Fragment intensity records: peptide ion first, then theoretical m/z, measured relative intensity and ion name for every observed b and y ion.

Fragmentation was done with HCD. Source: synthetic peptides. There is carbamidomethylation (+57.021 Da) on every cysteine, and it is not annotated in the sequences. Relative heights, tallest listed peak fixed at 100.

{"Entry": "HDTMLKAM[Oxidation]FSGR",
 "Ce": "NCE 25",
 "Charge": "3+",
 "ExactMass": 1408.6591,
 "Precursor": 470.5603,
 "peak_list": [[175.119,5,"y1"],[232.140,1,"y2"],[253.093,60,"b2"],[307.142,3,"y5 2+"],[319.172,12,"y3"],[342.660,14,"y6 2+"],[354.141,8,"b3"],[363.684,2,"b6 2+"],[399.202,19,"b7 2+"],[406.708,15,"y7 2+"],[463.250,16,"y8 2+"],[466.241,41,"y4"],[472.720,4,"b8 2+"],[485.181,17,"b4"],[528.770,13,"y9 2+"],[546.254,3,"b9 2+"],[579.294,78,"y10 2+"],[598.265,37,"b5"],[613.276,23,"y5"],[636.807,100,"y11 2+"],[684.313,38,"y6"],[726.360,9,"b6"],[812.408,8,"y7"],[925.492,3,"y8"]]}

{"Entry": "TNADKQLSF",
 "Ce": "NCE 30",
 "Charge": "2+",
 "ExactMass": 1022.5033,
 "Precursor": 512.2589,
 "peak_list": [[166.086,100,"y1"],[216.098,51,"b2"],[253.118,52,"y2"],[287.135,9,"b3"],[329.661,3,"b6 2+"],[386.203,3,"b7 2+"],[402.162,5,"b4"],[429.719,4,"b8 2+"],[494.261,3,"y4"],[530.257,5,"b5"],[622.356,8,"y5"],[658.315,13,"b6"],[737.383,15,"y6"],[771.400,18,"b7"],[808.420,33,"y7"],[858.432,11,"b8"],[922.463,3,"y8"]]}

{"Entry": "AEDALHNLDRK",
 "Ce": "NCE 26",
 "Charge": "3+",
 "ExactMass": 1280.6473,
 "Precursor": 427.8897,
 "peak_list": [[201.087,16,"b2"],[303.214,4,"y2"],[316.114,3,"b3"],[391.717,10,"y6 2+"],[418.241,2,"y3"],[448.259,6,"y7 2+"],[483.778,14,"y8 2+"],[531.325,2,"y4"],[541.291,100,"y9 2+"],[605.812,34,"y10 2+"],[645.368,8,"y5"],[782.427,5,"y6"]]}

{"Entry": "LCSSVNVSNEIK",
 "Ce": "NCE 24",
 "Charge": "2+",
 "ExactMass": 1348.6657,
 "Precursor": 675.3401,
 "peak_list": [[147.113,5,"y1"],[260.197,5,"y2"],[274.122,55,"b2"],[361.154,8,"b3"],[389.239,2,"y3"],[448.186,2,"b4"],[503.282,4,"y4"],[547.254,4,"b5"],[590.314,25,"y5"],[618.798,30,"y11 2+"],[661.297,2,"b6"],[689.383,8,"y6"],[760.366,6,"b7"],[803.426,36,"y7"],[902.494,14,"y8"],[989.526,22,"y9"],[1076.558,100,"y10"],[1090.483,3,"b10"],[1203.567,2,"b11"],[1236.589,5,"y11"]]}

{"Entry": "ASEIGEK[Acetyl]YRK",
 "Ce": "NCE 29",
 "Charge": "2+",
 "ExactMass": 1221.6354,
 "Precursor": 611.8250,
 "peak_list": [[147.113,2,"y1"],[159.076,9,"b2"],[288.119,32,"b3"],[303.214,4,"y2"],[401.203,4,"b4"],[411.727,10,"y6 2+"],[458.225,1,"b5"],[466.277,7,"y3"],[468.269,33,"y7 2+"],[532.790,18,"y8 2+"],[538.772,2,"b9 2+"],[576.306,25,"y9 2+"],[636.383,12,"y4"],[765.425,11,"y5"],[822.447,100,"y6"],[935.531,26,"y7"],[1064.573,10,"y8"],[1076.537,2,"b9"],[1151.605,1,"y9"]]}

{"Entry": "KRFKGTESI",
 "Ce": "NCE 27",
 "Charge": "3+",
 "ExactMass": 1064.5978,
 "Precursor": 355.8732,
 "peak_list": [[132.102,56,"y1"],[219.134,18,"y2"],[280.687,2,"b4 2+"],[285.203,5,"b2"],[309.198,4,"b5 2+"],[359.722,14,"b6 2+"],[424.243,39,"b7 2+"],[432.272,6,"b3"],[467.759,100,"b8 2+"],[560.367,9,"b4"],[617.388,7,"b5"],[718.436,4,"b6"]]}

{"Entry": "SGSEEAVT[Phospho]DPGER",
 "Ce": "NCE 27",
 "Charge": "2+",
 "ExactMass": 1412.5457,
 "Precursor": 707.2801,
 "peak_list": [[145.061,5,"b2"],[175.119,7,"y1"],[232.093,8,"b3"],[361.135,11,"b4"],[458.236,100,"y4"],[490.178,14,"b5"],[561.215,29,"b6"],[573.263,17,"y5"],[660.284,16,"b7"],[754.277,37,"y6"],[853.345,21,"y7"],[924.382,49,"y8"],[956.324,6,"b9"],[1053.425,15,"y9"]]}